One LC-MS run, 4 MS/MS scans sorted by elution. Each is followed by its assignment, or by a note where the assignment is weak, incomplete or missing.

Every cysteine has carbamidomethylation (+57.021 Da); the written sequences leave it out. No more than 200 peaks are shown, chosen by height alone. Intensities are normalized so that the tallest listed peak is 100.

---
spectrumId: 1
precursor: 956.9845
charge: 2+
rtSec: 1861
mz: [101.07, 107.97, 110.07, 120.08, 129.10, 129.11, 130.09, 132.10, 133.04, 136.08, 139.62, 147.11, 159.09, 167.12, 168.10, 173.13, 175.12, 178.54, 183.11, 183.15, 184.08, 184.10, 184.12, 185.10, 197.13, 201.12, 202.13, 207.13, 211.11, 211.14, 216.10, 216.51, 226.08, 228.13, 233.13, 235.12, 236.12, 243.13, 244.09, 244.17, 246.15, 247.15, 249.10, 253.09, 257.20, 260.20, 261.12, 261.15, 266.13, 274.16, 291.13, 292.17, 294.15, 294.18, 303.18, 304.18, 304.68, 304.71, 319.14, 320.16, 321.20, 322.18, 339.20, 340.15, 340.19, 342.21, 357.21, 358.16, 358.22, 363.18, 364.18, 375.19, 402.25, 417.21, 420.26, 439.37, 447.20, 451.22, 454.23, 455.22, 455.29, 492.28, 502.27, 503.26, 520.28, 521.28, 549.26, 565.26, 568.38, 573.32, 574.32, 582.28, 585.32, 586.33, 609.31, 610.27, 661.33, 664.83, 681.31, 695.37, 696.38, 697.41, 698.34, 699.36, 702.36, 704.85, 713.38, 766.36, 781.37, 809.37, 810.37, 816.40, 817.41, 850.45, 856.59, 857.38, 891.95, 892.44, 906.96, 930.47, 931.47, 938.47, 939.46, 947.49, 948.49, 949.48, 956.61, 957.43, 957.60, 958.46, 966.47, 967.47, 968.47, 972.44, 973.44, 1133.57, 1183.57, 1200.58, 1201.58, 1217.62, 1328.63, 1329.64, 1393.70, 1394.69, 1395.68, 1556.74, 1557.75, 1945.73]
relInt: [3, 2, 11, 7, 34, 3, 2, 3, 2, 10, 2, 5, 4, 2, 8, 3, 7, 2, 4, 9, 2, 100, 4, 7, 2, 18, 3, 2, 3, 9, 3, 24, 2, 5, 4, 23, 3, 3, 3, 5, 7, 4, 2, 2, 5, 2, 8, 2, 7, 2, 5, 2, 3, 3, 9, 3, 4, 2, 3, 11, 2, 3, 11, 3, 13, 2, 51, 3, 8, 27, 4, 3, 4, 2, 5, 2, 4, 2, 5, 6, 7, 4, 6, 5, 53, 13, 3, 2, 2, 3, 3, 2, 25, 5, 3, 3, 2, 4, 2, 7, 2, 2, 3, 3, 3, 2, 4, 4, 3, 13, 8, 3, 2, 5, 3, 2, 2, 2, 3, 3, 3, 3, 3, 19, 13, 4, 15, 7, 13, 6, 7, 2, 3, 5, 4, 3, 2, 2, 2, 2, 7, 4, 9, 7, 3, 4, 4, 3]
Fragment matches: y1 +L at 132.10; y2 +N at 246.15; y3 +E at 375.19; y5 +PI at 585.32; y6 +Q at 713.38; y7 +H at 850.45; y8 +P at 947.49; y9 +W at 1133.57; y11 +PY at 1393.70; y12 +Y at 1556.74; b2 +K(+100.02)K at 357.21; b3 +Y at 520.28; b6 +PYW at 966.47; b8 +PH at 1200.58; b9 +Q at 1328.63; b9²⁺ at 664.83; y2-H2O at 228.13; y3-NH3 at 358.16; y6-H2O at 695.37; y7-NH3²⁺ at 417.21; y8-NH3 at 930.47; b2-H2O at 339.20; b2-NH3 at 340.19; b3-H2O at 502.27; b8-NH3 at 1183.57; b10-NH3²⁺ at 704.85; a1 at 201.12; a3 at 492.28; internal PHQ at 363.18; internal PYW at 447.20; internal PIEN at 454.23; internal YPYW at 610.27; internal PYWPH at 681.31; internal PHQPIE at 702.36; internal PYWPHQ at 809.37; immonium Q at 101.07; immonium H at 110.07; immonium Y at 136.08; immonium W at 159.09; a1+i at 202.13; b2+i at 358.22; internal PHQ+i at 364.18; b3+i at 521.28; y5+i at 586.33; internal PYWPHQ+i at 810.37; y8-NH3+i at 931.47; y8+i at 948.49; b6+i at 967.47; b8+i at 1201.58; b9+i at 1329.64; y12+i at 1557.75
Hits:
  K(+100.02)KYPYWPHQPIENL (0.80)
  KK(+100.02)YPYWPHQPIENL (0.15)
Too few site-determining ions to place the modification firmly.

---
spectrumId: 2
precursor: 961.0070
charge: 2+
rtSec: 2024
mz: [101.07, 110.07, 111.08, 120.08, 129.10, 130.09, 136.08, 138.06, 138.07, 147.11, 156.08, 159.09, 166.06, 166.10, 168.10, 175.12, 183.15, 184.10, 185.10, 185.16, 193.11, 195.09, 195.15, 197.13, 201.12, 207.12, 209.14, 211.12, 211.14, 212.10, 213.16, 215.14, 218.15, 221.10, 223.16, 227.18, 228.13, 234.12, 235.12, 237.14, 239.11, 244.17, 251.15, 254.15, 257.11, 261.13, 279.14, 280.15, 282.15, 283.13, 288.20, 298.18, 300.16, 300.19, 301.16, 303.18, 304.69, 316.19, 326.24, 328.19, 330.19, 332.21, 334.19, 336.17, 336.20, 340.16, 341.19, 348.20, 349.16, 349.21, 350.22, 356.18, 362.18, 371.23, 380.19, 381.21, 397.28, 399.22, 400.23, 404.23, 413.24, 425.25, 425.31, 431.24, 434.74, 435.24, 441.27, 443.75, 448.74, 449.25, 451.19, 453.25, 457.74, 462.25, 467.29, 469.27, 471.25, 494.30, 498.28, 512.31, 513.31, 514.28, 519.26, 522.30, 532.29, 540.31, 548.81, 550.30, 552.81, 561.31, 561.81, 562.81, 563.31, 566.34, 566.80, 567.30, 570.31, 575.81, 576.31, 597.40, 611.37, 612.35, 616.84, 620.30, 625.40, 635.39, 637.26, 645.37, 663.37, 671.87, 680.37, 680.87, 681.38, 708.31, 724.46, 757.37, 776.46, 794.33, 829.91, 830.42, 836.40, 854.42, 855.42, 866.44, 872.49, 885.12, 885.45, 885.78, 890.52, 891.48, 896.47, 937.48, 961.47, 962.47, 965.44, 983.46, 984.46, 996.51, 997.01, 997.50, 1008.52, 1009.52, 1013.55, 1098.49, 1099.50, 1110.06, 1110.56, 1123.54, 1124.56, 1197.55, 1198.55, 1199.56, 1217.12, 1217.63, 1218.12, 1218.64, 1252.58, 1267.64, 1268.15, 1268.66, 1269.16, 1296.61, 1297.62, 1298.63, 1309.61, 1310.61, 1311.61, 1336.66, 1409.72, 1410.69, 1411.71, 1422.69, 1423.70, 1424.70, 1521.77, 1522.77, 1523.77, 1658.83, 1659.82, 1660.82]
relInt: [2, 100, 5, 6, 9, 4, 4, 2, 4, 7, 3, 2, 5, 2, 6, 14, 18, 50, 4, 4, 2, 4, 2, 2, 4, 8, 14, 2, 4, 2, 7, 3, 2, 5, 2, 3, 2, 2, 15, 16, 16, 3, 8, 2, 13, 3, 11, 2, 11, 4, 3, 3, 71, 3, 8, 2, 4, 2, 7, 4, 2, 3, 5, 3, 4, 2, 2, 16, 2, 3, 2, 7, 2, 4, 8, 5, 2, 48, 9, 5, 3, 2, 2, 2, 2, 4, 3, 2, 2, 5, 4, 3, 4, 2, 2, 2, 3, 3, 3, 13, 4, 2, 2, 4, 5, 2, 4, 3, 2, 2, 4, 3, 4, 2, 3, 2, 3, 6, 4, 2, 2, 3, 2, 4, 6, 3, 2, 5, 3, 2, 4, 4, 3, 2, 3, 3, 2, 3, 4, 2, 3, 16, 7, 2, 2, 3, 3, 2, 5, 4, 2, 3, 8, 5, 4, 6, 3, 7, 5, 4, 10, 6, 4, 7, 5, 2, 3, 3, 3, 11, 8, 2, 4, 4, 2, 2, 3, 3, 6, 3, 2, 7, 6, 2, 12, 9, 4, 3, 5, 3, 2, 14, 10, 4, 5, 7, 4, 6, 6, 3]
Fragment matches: y1 +K at 147.11; y2 +A at 218.15; y3 +W at 404.23; y4 +D at 519.26; y5 +T at 620.30; y6 +H at 757.37; y7 +P at 854.42; y8 +E at 983.46; y9 +D at 1098.49; y10 +V at 1197.55; y11 +V at 1296.61; y12 +L at 1409.72; y13 +L at 1522.77; b2 +AK(+100.02) at 300.16; b3 +V at 399.22; b4 +L at 512.31; b5 +L at 625.40; b6 +V at 724.46; y1-H2O at 129.10; y1-NH3 at 130.09; y2-NH3 at 201.12; y7-H2O at 836.40; y8-H2O at 965.44; b2-H2O at 282.15; b2-NH3 at 283.13; b3-H2O at 381.21; b4-H2O at 494.30; a3 at 371.23; a5 at 597.40; internal VL-CO at 185.16; internal PH-CO at 207.12; internal HT-CO at 211.12; internal VL at 213.16; internal HT-H2O at 221.10; internal LL at 227.18; internal PH at 235.12; internal HT at 239.11; internal VLL at 326.24; internal K(+100.02)V at 328.19; internal PHT at 336.17; internal VLLV at 425.31; internal K(+100.02)VL at 441.27; internal PHTD at 451.19; internal PHTDWA at 708.31; immonium H at 110.07; immonium W at 159.09; immonium H+i at 111.08; b2+i at 301.16; b3+i at 400.23; b4+i at 513.31; y7+i at 855.42; y8+i at 984.46; y9+i at 1099.50; y10+i at 1198.55; y11+i at 1297.62; y11+2i at 1298.63; y13+i at 1523.77
Hits:
  AK(+100.02)VLLVVDEPHTDWAK (0.99)
Error: +0.1 ppm
Explained intensity: 45%
Bond coverage: 14 of 15
Order not fixed by the main ion series: A1-K2

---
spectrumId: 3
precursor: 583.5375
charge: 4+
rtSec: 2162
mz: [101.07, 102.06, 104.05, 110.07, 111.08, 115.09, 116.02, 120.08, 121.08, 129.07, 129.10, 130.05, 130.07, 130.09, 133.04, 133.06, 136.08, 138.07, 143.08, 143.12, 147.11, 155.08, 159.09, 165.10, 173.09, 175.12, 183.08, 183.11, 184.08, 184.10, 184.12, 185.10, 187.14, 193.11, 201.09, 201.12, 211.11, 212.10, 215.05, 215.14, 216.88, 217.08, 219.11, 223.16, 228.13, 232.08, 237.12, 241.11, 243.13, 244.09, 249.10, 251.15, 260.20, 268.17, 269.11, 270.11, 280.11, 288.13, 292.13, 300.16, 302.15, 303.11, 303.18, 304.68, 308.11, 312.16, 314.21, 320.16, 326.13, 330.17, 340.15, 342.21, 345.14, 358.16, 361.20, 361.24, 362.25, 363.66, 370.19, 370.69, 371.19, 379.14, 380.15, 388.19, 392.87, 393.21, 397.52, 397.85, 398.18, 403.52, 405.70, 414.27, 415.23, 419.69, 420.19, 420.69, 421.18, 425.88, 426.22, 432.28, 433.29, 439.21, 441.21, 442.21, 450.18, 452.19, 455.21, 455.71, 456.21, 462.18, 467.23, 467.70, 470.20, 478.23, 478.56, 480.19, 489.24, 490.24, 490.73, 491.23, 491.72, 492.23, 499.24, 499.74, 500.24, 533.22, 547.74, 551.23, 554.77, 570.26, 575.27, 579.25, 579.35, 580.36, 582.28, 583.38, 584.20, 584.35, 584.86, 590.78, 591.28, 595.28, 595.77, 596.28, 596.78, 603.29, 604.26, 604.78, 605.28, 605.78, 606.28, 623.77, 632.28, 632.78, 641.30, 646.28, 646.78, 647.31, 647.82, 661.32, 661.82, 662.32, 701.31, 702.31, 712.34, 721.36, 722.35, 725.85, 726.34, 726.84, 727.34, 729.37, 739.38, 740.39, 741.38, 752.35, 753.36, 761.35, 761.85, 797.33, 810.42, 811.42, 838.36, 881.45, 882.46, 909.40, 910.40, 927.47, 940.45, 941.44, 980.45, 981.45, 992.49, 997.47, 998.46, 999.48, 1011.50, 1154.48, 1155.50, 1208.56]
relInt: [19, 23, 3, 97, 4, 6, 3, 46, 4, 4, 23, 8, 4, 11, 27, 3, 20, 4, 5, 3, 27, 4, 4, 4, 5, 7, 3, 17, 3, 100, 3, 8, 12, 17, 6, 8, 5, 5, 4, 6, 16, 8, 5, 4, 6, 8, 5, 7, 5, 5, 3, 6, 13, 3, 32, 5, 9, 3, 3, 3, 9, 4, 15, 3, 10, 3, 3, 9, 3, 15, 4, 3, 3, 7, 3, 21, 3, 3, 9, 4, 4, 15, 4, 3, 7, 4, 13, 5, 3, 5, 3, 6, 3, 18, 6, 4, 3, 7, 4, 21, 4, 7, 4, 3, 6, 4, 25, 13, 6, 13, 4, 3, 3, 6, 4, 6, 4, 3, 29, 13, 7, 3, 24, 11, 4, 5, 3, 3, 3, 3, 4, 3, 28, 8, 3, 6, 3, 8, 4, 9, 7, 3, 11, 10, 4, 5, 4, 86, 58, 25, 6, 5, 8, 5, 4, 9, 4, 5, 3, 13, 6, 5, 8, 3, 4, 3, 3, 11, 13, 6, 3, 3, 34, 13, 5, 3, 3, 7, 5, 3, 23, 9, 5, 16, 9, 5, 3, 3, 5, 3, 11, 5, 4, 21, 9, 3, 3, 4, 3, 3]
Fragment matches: y1 +K at 147.11; y2 +I at 260.20; y3 +T at 361.24; y4 +A at 432.28; y5 +F at 579.35; y6 +C at 739.38; y6²⁺ at 370.19; y7 +A at 810.42; y8 +A at 881.45; b2 +HM at 269.11; b3 +G at 326.13; b4 +L at 439.21; b6 +FD at 701.31; b7 +H at 838.36; b7²⁺ at 419.69; b8 +A at 909.40; b8²⁺ at 455.21; b9 +A at 980.45; b9²⁺ at 490.73; b10 +K(+100.02) at 1208.56; b10²⁺ at 604.78; b10³⁺ at 403.52; b11²⁺ +I at 661.32; b11³⁺ at 441.21; b12²⁺ +E at 725.85; b13²⁺ +A at 761.35; y1-H2O at 129.10; y1-NH3 at 130.09; y4-H2O at 414.27; y6-H2O at 721.36; y6-NH3 at 722.35; y6-H2O²⁺ at 361.20; y9-H2O at 992.49; b4-H2O²⁺ at 211.11; b10-H2O²⁺ at 595.77; b13-H2O²⁺ at 752.35; a2 at 241.11; internal AA-CO at 115.09; internal AA at 143.08; internal AT-H2O at 155.08; internal AT at 173.09; internal EA-H2O at 183.08; internal TI-CO at 187.14; internal EA at 201.09; internal TI at 215.14; internal FA at 219.11; internal AC at 232.08; internal IE at 243.13; internal CF-CO at 280.11; internal AK(+100.02) at 300.16; internal FAT-H2O at 302.15; internal AAC at 303.11; internal CF at 308.11; internal FAT at 320.16; internal AAK(+100.02) at 371.19; internal ACF at 379.14; internal AACF at 450.18; internal CFAT at 480.19; immonium E at 102.06; immonium M at 104.05; immonium H at 110.07; immonium F at 120.08; immonium C(cam) at 133.04; immonium H+i at 111.08; immonium F+i at 121.08; b2+i at 270.11; y3+i at 362.25; y6²⁺+i at 370.69; internal ACF+i at 380.15; b7²⁺+i at 420.19; y4+i at 433.29; b8²⁺+i at 455.71; b8²⁺+2i at 456.21; b9²⁺+i at 491.23; y5+i at 580.36; b10-H2O²⁺+i at 596.28; b10-H2O²⁺+2i at 596.78; b10²⁺+i at 605.28; b10²⁺+2i at 605.78; b10²⁺+3i at 606.28; b11²⁺+i at 661.82; b11²⁺+2i at 662.32; b6+i at 702.31; b12²⁺+i at 726.34; b12²⁺+2i at 726.84; b12²⁺+3i at 727.34; y6+i at 740.39; b13²⁺+i at 761.85; y7+i at 811.42; y8+i at 882.46; b8+i at 910.40; b9+i at 981.45
Hits:
  HMGLFDHAAK(+100.02)IEAACFATIK (0.99)
Error: +0.9 ppm
Explained intensity: 62%
Bond coverage: 17 of 19
Order not fixed by the main ion series: H1-M2, F5-D6

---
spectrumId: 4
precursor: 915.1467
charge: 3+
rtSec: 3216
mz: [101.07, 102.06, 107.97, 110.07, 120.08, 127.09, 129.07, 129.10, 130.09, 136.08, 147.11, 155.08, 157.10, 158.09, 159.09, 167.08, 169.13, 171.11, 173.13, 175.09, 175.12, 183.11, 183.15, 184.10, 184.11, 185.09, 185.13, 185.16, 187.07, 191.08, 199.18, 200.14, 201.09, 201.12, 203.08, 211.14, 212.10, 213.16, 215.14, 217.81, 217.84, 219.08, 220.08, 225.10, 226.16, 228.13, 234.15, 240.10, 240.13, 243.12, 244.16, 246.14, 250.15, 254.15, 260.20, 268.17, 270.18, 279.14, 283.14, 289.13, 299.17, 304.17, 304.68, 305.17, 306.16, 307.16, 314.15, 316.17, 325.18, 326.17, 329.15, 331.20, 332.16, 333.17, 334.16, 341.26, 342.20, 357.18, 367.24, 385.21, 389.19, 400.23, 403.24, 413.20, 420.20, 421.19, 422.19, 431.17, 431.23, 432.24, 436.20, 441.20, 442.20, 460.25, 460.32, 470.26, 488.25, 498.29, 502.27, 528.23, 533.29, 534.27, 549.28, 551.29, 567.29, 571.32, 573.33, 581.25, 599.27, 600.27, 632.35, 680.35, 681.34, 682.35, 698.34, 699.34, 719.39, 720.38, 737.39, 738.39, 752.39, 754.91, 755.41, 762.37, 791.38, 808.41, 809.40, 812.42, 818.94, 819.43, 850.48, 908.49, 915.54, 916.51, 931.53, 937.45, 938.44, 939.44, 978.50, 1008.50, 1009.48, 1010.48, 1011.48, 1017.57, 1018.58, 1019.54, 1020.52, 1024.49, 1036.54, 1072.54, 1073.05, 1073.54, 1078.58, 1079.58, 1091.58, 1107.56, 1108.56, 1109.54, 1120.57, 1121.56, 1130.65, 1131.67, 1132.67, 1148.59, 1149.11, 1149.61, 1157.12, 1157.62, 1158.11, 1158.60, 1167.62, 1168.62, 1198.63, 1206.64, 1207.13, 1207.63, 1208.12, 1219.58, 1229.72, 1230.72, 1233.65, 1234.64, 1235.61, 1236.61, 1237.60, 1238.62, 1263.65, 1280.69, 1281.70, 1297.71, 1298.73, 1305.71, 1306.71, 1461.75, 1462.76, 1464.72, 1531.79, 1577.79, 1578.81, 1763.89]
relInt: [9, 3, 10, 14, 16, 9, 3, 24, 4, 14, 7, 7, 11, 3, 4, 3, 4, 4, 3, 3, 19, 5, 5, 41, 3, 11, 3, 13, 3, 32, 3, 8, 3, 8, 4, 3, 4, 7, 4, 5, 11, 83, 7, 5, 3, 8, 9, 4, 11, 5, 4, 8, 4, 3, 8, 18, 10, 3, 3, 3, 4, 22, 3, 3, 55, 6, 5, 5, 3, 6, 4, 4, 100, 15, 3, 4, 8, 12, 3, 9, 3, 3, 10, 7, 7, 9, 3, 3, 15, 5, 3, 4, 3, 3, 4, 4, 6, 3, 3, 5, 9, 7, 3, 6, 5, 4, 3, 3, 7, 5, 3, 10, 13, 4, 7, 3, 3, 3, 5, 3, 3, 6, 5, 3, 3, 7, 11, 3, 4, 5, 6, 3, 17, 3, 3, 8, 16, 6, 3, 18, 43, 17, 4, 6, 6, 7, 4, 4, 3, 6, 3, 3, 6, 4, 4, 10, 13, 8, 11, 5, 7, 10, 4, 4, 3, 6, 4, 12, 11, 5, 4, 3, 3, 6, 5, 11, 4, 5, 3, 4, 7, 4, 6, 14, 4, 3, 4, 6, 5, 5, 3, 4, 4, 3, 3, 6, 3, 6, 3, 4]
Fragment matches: y1 +R at 175.12; y2 +M at 306.16; y3 +N at 420.20; y4 +L at 533.29; y5 +F at 680.35; y6 +Q at 808.41; y7 +E at 937.45; y8 +A at 1008.50; y9 +V at 1107.56; y10 +Q at 1235.61; y20²⁺ at 1157.12; y21²⁺ +V at 1206.64; b2 +M(+15.99)A at 219.08; b3 +L at 332.16; b4 +V at 431.23; b5 +G at 488.25; b12 at 1167.62; b13 +L at 1280.69; b14²⁺ +K(+100.02) at 754.91; b15²⁺ +Q at 818.94; y1-NH3 at 158.09; y2-NH3 at 289.13; y6-NH3 at 791.38; y20-NH3²⁺ at 1148.59; b2-CH4SO at 155.08; b3-CH4SO at 268.17; b3-H2O at 314.15; b4-CH4SO at 367.24; b12-H2O at 1149.61; a2 at 191.08; a3 at 304.17; a4 at 403.24; internal VG-CO at 129.10; internal VG at 157.10; internal GL at 171.11; internal AL at 185.13; internal LV-CO at 185.16; internal QV-CO at 200.14; internal AE at 201.09; internal LV at 213.16; internal SH at 225.10; internal QV at 228.13; internal LVG at 270.18; internal QVA at 299.17; internal AEQ at 329.15; internal LK(+100.02) at 342.20; internal K(+100.02)Q at 357.18; internal LK(+100.02)Q at 470.26; immonium Q at 101.07; immonium E at 102.06; immonium H at 110.07; immonium F at 120.08; b2+i at 220.08; a3+i at 305.17; y2+i at 307.16; b3+i at 333.17; b14²⁺+i at 755.41; y9+i at 1108.56; b12+i at 1168.62; b13+i at 1281.70
Hits:
  M(+15.99)ALVGLGVSHSVLK(+100.02)QVAEQFLNMR (0.99)
Error: -0.5 ppm
Explained intensity: 47%
Bond coverage: 16 of 23
Order not fixed by the main ion series: M1-A2, L6-V12

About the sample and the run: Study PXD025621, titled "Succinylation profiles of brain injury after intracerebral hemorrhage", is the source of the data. The sample is from Mus musculus. Experimental condition: strain: C57BL/6; material: brain tissue; treatment: sham (saline injection); time: 3 days after surgery; extract: succinyllysine-enriched peptides. Proteins were proteolysed with trypsin. Fragmentation was carried out by HCD, with Q Exactive HF as the instrument.